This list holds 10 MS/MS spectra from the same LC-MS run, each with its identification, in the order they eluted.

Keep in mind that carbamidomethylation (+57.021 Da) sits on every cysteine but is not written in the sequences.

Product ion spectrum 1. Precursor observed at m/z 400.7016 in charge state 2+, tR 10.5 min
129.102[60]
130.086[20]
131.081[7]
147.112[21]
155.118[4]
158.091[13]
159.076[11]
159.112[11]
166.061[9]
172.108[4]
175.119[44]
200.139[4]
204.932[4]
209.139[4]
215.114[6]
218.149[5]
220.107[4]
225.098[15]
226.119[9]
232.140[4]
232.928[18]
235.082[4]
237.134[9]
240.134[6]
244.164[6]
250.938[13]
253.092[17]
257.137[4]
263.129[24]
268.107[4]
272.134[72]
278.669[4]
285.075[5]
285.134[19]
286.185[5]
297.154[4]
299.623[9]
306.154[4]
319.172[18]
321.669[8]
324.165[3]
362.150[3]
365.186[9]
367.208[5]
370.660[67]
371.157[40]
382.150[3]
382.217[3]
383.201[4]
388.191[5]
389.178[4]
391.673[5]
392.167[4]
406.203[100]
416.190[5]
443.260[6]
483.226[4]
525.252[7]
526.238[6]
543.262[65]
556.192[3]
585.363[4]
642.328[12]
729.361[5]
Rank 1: ASVHSSGR (prob. 99%)
Bonds covered: 7 of 7
Marked peaks:
131.081	a2
158.091	y1-NH3
159.076	b2
175.119	y1
209.139	internal VH-CO
215.114	y2-NH3
225.098	internal HS
232.140	y2
237.134	internal VH
240.134	b3-H2O
263.129	y5-H2O++
272.134	y5++
285.134	b6++
306.154	internal SVH-H2O
319.172	y3
321.669	y6++
324.165	internal SVH
365.186	y7++
388.191	y4-H2O
389.178	y4-NH3
406.203	y4
525.252	y5-H2O
526.238	y5-NH3
543.262	y5
642.328	y6
729.361	y7

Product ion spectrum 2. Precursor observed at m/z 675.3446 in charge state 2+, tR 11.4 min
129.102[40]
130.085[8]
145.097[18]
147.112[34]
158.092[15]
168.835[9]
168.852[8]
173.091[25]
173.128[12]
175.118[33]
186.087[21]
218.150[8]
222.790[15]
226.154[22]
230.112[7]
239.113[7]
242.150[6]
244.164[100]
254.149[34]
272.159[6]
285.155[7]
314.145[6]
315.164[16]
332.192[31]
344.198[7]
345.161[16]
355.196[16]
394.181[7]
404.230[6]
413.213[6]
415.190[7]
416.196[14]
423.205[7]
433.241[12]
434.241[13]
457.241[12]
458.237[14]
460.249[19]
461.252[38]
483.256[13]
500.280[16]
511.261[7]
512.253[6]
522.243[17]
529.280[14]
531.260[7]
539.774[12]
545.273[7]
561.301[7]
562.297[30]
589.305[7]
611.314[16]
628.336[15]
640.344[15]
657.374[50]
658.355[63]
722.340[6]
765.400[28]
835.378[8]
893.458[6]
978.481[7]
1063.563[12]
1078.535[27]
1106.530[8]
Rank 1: ATVGQQHQQQPK (prob. 99%)
Bonds covered: 10 of 11
Marked peaks:
129.102	y1-H2O
130.085	y1-NH3
145.097	a2
147.112	y1
173.091	b2
226.154	y2-H2O
244.164	y2
254.149	b3-H2O
272.159	b3
285.155	internal VGQ
314.145	internal GQQ
355.196	y3-NH3
394.181	internal QQH
413.213	internal VGQQ
457.241	b5
483.256	y4-NH3
500.280	y4
511.261	y8++
522.243	internal QQHQ
531.260	y9-NH3++
539.774	y9++
589.305	y10++
611.314	y5-NH3
628.336	y5
765.400	y6
893.458	y7
978.481	b9
1078.535	y9
1106.530	b10

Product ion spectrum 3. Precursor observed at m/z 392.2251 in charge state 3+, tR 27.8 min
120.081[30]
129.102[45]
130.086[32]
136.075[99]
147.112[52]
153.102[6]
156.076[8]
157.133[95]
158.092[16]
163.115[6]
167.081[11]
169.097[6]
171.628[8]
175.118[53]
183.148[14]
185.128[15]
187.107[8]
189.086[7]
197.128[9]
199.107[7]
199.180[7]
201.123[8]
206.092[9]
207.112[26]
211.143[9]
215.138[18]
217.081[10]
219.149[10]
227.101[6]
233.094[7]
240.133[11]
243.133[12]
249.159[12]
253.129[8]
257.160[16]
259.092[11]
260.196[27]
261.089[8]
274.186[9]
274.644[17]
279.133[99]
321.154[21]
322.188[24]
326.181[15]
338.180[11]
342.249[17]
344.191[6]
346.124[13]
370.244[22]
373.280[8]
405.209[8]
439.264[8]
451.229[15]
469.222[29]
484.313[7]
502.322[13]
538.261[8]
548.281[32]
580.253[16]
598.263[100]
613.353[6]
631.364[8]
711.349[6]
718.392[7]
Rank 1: KGAISSEEIIK (prob. 99%)
Bonds covered: 8 of 10
Marked peaks:
120.081	b3-H2O++
129.102	y1-H2O
130.086	y1-NH3
147.112	y1
169.097	b2-NH3
240.133	b3-NH3
257.160	b3
260.196	y2
342.249	a4
346.124	internal SEE
370.244	b4
373.280	y3
439.264	b5-H2O
484.313	y4-H2O
502.322	y4
613.353	y5-H2O
631.364	y5
718.392	y6

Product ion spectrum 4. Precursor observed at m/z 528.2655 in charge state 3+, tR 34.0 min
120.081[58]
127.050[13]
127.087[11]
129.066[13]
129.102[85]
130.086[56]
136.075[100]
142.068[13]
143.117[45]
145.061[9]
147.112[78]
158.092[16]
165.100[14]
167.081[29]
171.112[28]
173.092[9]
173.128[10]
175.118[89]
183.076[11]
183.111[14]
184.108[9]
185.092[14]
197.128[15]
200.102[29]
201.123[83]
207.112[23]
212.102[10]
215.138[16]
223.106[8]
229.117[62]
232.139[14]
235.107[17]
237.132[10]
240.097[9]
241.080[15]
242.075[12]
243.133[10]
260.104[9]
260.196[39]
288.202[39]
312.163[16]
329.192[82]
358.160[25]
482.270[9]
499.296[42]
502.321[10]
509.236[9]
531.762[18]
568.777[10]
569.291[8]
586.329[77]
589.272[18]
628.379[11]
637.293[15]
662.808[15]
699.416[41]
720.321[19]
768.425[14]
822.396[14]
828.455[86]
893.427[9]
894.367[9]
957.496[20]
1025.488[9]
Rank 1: VAQMQEQHELEIK (prob. 90%)
Bonds covered: 5 of 12
Marked peaks:
129.102	y1-H2O
130.086	y1-NH3
143.117	a2
147.112	y1
171.112	b2
260.196	y2
502.321	y4
568.777	y9-NH3++
589.272	b10-NH3++
768.425	y6

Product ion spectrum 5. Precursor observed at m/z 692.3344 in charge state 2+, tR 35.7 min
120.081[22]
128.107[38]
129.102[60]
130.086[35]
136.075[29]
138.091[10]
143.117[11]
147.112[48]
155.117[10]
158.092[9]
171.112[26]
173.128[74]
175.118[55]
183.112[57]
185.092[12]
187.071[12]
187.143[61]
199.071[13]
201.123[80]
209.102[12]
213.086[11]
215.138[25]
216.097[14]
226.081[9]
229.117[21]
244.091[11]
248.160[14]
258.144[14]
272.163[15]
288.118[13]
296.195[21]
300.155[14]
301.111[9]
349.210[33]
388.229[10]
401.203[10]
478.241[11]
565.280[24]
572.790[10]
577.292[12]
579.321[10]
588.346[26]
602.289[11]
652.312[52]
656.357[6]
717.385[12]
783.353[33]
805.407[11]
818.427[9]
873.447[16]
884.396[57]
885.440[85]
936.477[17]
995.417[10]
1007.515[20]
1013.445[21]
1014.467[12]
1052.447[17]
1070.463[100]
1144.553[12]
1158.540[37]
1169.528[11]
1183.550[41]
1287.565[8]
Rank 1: VTLGETMSSETTK (prob. 99%)
Bonds covered: 10 of 12
Marked peaks:
129.102	y1-H2O
130.086	y1-NH3
143.117	internal LG-CO
147.112	y1
171.112	internal LG
173.128	a2
183.112	b2-H2O
187.071	internal GE
187.143	internal TL-CO
201.123	b2
215.138	internal TL
248.160	y2
288.118	internal GET
296.195	b3-H2O
300.155	internal LGE
349.210	y3
401.203	internal TLGE
565.280	y5
652.312	y6
783.353	y7
884.396	y8
1013.445	y9
1052.447	y10-H2O
1070.463	y10
1183.550	y11

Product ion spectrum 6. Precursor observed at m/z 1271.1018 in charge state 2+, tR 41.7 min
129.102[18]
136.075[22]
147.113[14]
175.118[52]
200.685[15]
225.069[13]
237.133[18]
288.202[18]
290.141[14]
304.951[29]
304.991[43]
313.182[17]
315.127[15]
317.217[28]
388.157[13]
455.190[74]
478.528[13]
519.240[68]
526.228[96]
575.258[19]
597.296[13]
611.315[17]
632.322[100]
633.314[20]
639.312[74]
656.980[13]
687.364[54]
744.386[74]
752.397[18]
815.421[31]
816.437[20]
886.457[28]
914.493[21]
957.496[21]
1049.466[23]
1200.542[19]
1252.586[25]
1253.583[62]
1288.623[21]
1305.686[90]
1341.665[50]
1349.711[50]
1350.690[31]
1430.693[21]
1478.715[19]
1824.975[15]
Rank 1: SQSASSIDVSTHAPSEAAAGPGSELGK (prob. 85%)
Bonds covered: 9 of 26
Marked peaks:
129.102	y1-H2O
147.113	y1
317.217	y3
687.364	y7
744.386	y8
815.421	y9
886.457	y10
957.496	y11
1200.542	b12
1341.665	y15
1478.715	y16

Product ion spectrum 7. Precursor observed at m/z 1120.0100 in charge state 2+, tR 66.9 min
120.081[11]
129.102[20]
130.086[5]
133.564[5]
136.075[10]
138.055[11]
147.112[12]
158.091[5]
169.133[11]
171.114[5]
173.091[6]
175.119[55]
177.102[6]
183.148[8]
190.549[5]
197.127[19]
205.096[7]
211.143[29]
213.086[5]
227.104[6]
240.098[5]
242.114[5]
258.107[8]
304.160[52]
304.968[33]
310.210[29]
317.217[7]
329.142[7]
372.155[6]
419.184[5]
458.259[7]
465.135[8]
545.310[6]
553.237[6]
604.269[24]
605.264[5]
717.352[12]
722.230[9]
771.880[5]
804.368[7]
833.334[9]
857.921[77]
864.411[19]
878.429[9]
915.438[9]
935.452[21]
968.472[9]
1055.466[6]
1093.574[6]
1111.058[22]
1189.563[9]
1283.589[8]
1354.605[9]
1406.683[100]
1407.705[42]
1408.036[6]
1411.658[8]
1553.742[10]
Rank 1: AEQENNFPTSSVAFLGQDER (prob. 99%)
Bonds covered: 10 of 19
Marked peaks:
120.081	F immonium
158.091	y1-NH3
173.091	a2
175.119	y1
304.160	y2
329.142	b3
419.184	y3
604.269	y5
717.352	y6
833.334	b7
864.411	y7
935.452	y8
1406.683	y13
1553.742	y14

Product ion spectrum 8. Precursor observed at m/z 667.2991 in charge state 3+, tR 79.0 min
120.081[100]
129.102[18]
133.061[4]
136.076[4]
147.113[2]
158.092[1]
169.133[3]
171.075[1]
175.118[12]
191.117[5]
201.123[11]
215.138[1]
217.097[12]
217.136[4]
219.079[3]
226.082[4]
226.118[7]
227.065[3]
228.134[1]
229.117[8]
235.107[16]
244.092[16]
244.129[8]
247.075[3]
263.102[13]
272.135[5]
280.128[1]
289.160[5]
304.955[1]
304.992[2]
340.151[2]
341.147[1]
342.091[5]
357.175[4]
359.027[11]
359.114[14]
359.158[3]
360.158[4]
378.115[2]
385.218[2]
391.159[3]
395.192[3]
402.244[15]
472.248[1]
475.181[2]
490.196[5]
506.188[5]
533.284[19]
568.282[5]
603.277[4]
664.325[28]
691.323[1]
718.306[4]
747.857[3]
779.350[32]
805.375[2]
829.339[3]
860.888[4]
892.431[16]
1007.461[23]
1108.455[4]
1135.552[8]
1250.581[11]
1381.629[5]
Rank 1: FDQDLMDKDIDMMLNR (prob. 99%)
Bonds covered: 14 of 15
Marked peaks:
120.081	F immonium
158.092	y1-NH3
175.118	y1
201.123	internal DL-CO
219.079	internal MD-CO
228.134	internal LN
229.117	internal DL
235.107	a2
244.092	internal DQ
244.129	internal DK
247.075	internal MD
263.102	b2
272.135	y2-NH3
289.160	y2
357.175	internal QDL
359.158	internal DKD
360.158	internal DLM
378.115	internal DMM
385.218	y3-NH3
391.159	b3
402.244	y3
475.181	internal DLMD
490.196	internal MDKD
506.188	b4
533.284	y4
568.282	y9++
664.325	y5
691.323	y11++
747.857	y12++
779.350	y6
805.375	y13++
860.888	y14-NH3++
892.431	y7
1007.461	y8
1108.455	b9
1135.552	y9
1250.581	y10
1381.629	y11

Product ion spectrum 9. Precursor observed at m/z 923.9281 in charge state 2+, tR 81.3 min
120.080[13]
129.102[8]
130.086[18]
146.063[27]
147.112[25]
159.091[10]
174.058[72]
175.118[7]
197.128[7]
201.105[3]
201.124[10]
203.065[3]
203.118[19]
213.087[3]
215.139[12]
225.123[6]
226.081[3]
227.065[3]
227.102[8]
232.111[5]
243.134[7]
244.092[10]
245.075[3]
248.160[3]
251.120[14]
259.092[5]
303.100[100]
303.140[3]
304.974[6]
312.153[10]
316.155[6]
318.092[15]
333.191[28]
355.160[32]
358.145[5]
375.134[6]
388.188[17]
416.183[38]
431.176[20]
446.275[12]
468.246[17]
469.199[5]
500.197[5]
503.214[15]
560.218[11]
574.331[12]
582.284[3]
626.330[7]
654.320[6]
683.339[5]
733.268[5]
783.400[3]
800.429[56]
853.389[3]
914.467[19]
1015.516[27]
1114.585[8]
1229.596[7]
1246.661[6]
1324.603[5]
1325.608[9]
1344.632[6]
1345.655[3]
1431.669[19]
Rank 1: [+42.0106]-MEISDDVTNPEQLWK (prob. 99%)
Bonds covered: 12 of 14
Marked peaks:
129.102	y1-H2O
130.086	y1-NH3
146.063	a1
147.112	y1
159.091	W immonium
174.058	b1
201.124	internal IS
203.065	internal SD
215.139	internal EI-CO
225.123	internal EI-H2O
227.102	internal PE
243.134	internal EI
303.100	b2
318.092	internal SDD
333.191	y2
355.160	internal PEQ
388.188	a3
416.183	b3
431.176	internal ISDD
446.275	y3
468.246	internal PEQL
469.199	internal NPEQ
503.214	b4
574.331	y4
654.320	internal PEQLW
733.268	b6
783.400	y6-NH3
800.429	y6
914.467	y7
1015.516	y8
1114.585	y9
1344.632	y11
1431.669	y12

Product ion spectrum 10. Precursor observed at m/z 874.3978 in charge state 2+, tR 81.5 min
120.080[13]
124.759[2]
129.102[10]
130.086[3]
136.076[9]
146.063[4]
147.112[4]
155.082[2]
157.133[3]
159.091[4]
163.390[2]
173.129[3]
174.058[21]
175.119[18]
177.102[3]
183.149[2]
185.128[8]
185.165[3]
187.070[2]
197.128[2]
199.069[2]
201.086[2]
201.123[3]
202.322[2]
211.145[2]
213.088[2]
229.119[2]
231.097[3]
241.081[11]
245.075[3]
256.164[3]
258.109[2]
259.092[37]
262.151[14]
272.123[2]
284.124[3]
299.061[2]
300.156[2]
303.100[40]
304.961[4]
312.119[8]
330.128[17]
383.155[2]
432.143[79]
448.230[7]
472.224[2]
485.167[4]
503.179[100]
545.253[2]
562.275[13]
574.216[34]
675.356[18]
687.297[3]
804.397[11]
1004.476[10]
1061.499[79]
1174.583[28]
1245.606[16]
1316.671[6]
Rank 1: [+42.0106]-MEEAALGEAELNWSR (prob. 99%)
Bonds covered: 13 of 14
Marked peaks:
146.063	a1
157.133	internal AL-CO
159.091	W immonium
174.058	b1
175.119	y1
185.128	internal AL
187.070	internal GE
201.086	internal EA
231.097	internal EE-CO
241.081	internal EE-H2O
256.164	internal AAL
258.109	internal GEA
259.092	internal EE
262.151	y2
272.123	internal EAA
300.156	internal LGE
303.100	b2
312.119	internal EEA-H2O
330.128	internal EEA
432.143	b3
448.230	y3
485.167	b4-H2O
503.179	b4
562.275	y4
574.216	b5
675.356	y5
687.297	b6
804.397	y6
1004.476	y8
1061.499	y9
1174.583	y10

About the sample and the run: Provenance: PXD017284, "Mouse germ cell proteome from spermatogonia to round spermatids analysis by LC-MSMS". Species: Mus musculus. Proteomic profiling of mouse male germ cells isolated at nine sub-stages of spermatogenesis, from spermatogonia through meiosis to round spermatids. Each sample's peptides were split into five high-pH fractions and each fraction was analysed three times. Sample conditions: material: male germ cells; fraction: fraction 1. Enzyme used for proteolysis: trypsin. Peptides were fragmented with HCD and the spectra were recorded on Q Exactive HF.